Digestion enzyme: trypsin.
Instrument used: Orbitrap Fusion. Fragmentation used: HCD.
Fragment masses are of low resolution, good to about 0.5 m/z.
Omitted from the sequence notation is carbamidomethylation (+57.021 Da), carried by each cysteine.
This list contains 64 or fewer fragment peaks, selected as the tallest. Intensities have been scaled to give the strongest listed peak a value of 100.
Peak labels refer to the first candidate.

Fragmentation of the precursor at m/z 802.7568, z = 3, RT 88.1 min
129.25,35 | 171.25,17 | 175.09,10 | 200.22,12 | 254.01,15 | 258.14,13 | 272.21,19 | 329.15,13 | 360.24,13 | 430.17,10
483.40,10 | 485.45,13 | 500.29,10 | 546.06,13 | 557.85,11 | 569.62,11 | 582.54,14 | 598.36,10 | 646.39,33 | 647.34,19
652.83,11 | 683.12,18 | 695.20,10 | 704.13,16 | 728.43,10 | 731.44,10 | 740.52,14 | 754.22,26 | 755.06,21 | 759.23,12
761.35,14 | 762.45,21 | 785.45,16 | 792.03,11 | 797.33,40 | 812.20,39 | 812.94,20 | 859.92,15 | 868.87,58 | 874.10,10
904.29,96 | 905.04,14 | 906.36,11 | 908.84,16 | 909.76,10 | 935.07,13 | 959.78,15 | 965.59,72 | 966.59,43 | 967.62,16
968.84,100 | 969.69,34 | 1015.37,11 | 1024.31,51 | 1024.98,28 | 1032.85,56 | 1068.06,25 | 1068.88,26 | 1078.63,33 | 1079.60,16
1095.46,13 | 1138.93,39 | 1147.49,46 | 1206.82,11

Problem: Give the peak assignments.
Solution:
y1 +R	175.09
y6	646.39
y7 +D	761.35
y9 +GF	965.59
y9(2+)	483.40
y10 +L	1078.63
y11 +K	1206.82
y13(2+) +AE	704.13
y15(2+) +DT	812.20
y16(2+) +I	868.87
y17(2+) +A	904.29
y18(2+) +E	968.84
y19(2+) +Q	1032.85
y20(2+) +A	1068.06
y22(2+) +GT	1147.49
b2 +IG	171.25
b3 +T	272.21
y9 13C	966.59
y10 13C	1079.60

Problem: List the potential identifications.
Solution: IGTAQEAIDTAEKLGFDTGLTVR [secure, 99%]